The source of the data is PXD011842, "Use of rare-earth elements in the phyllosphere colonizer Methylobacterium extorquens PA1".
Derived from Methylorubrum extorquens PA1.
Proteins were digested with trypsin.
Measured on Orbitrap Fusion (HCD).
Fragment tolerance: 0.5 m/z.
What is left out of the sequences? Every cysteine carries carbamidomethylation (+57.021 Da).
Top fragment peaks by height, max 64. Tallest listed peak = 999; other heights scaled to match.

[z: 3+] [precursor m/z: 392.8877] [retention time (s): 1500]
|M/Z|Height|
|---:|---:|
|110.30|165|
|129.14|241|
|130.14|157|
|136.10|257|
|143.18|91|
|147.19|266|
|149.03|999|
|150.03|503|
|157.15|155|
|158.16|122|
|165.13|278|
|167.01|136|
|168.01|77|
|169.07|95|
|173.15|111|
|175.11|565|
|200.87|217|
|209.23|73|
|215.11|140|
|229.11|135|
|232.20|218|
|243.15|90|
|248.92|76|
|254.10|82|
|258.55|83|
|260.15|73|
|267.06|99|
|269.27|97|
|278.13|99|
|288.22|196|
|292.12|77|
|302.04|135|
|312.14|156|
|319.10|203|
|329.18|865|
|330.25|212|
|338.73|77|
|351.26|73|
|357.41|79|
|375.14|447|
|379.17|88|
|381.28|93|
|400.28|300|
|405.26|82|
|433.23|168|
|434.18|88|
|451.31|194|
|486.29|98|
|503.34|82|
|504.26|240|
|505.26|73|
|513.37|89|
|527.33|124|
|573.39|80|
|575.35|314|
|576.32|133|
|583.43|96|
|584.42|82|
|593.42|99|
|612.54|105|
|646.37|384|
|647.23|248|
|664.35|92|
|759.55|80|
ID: EIAHAAALAPGR (0.99)
PTMs: none; Molecular formula: C51H85N17O15; Monoisotopic mass: 1175.6411 Da; Precursor mass error: +0.1 ppm; Intensity explained: 35%; Bonds covered: 8 of 11; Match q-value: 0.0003; Protein's organism: Methylorubrum extorquens; Order not fixed by the main ion series: E1-I2, A3-H4
Peak annotations: 329.18 y3 | 175.11 y1 | 646.37 b7-H2O | 575.35 b6-H2O | 400.28 y4 | 504.26 b5-H2O | 232.20 y2 | 451.31 b4 | 433.23 b4-H2O | 157.15 y1-H2O | 215.11 y2-NH3 or a2 | 576.32 b6-H2O iso1 | 593.42 b6 | 664.35 b7 | 243.15 b2 | 513.37 y5 | 505.26 b5-H2O iso1